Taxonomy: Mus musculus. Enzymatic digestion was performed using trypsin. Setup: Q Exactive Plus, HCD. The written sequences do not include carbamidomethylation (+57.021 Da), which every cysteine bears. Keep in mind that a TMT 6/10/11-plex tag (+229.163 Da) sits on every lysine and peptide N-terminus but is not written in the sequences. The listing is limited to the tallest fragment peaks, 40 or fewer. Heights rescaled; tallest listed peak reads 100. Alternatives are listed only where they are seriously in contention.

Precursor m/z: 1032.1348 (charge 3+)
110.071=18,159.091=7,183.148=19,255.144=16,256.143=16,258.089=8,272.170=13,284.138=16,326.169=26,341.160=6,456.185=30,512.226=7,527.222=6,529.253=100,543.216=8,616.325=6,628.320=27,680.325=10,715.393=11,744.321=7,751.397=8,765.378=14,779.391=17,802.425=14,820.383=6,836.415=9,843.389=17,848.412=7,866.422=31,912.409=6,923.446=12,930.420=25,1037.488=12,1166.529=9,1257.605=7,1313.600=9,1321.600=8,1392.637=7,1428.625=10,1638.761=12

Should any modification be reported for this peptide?
Yes, the peptide is modified: oxidation on M1 and oxidation on M2.

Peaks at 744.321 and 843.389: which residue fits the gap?
The spacing of 99.068 matches valine (V), whose residue mass is 99.068.

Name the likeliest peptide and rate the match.
M(ox)M(ox)YGVSPWGDAPIDFENSAHVPCPR
Confidence: near certain, 99%

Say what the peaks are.
110.071 immonium H, 159.091 immonium W, 255.144 y2-NH3, 256.143 PW-CO internal, 258.089 PC internal, 272.170 y2, 284.138 PW internal, 326.169 PID internal, 341.160 PWG internal, 456.185 PWGD internal, 512.226 y4-NH3, 527.222 PWGDA internal, 529.253 y4, 628.320 y5, 680.325 b4-CH4SO, 744.321 b4, 765.378 y6, 779.391 b5-CH4SO, 836.415 y7, 843.389 b5, 866.422 b6-CH4SO, 912.409 b6-H2O, 923.446 y8, 930.420 b6, 1037.488 y9, 1166.529 y10, 1313.600 y11, 1321.600 b10-CH4SO, 1392.637 b11-CH4SO, 1428.625 y12, 1638.761 y14

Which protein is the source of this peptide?
Acetyl-CoA carboxylase 1 (Acaca, Q5SWU9), residues 477 to 501.

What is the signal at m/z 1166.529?
For m/z 1166.529, the assignment is y10: the last 10 residues (ENSAHVPCPR), charge 1+.

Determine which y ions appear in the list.
y2, y4, y5, y6, y7, y8, y9, y10, y11, y12 and y14.